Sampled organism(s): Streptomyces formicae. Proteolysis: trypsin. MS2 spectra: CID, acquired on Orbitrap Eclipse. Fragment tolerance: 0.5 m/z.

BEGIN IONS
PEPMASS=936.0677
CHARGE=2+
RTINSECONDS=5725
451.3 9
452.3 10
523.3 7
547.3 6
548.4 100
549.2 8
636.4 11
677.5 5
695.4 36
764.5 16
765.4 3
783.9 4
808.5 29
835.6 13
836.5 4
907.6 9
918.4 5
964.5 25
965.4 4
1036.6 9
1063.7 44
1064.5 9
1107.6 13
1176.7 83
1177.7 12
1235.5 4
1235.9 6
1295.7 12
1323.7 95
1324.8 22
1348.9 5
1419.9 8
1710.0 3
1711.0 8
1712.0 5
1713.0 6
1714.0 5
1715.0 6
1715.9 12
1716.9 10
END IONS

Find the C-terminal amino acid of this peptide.
Lysine, written K.

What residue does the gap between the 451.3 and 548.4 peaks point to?
The difference is 97.1, which corresponds to proline (P), residue mass 97.1.

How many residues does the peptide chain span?
Its length is 11 residues.

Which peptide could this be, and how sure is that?
(tmtpro)-FALQAEVLFPK(tmtpro), 0.99

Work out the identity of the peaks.
mz,ion
451.3,y1
548.4,y2
695.4,y3
808.5,y4
907.6,y5
1036.6,y6
1107.6,y7
1235.9,y8
1348.9,y9
1419.9,y10
452.3,b1
523.3,b2
636.4,b3
764.5,b4
835.6,b5
964.5,b6
1063.7,b7
1176.7,b8
1323.7,b9
677.5,y3-H2O
1295.7,a9
549.2,y2 M+1
765.4,b4 M+1
836.5,b5 M+1
965.4,b6 M+1
1064.5,b7 M+1
1177.7,b8 M+1
1324.8,b9 M+1